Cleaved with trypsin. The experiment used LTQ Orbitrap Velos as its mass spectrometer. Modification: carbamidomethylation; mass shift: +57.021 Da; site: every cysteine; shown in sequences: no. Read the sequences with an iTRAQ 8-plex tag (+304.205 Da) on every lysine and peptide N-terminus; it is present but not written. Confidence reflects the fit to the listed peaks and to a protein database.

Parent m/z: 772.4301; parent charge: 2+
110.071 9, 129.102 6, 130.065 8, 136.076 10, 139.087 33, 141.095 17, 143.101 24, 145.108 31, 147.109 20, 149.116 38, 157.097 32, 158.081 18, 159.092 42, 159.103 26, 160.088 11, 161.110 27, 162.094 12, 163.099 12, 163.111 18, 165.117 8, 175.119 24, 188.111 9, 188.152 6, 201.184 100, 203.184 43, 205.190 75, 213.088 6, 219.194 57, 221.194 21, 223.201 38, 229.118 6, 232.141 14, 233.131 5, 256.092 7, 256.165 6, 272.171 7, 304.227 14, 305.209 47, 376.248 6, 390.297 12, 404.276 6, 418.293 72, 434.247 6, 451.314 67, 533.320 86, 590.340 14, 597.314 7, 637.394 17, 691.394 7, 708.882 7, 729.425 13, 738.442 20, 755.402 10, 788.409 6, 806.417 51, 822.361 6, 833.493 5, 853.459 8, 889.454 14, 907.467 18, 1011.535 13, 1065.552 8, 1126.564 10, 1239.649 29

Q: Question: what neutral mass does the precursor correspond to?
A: M = (m/z − 1.00728) × 2 = 1542.846 Da.

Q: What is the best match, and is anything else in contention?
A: IDGTDTWK 0.99

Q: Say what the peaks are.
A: 451.31 [y1+]; 637.39 [y2+]; 738.44 [y3+]; 853.46 [y4+]; 1011.54 [y6+]; 1126.56 [y7+]; 418.29 [b1+]; 533.32 [b2+]; 590.34 [b3+]; 691.39 [b4+]; 806.42 [b5+]; 907.47 [b6+]; 788.41 [b5-H2O+]; 889.45 [b6-H2O+]; 390.30 [a1+]; 159.09 [imm(W)]; 305.21 [tag ion]

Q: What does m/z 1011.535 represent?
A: The ion y6+ gives the peak at m/z 1011.535; it corresponds to the last 6 residues (GTDTWK), charge 1+.

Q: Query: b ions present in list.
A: b1, b2, b3, b4, b5 and b6.

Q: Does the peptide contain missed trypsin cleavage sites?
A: Count: 0.

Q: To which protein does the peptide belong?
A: Ketol-acid reductoisomerase, chloroplastic (PHATRDRAFT_30967, B7GDA6), residues 383 to 390; number of other genes with the same peptide: 1.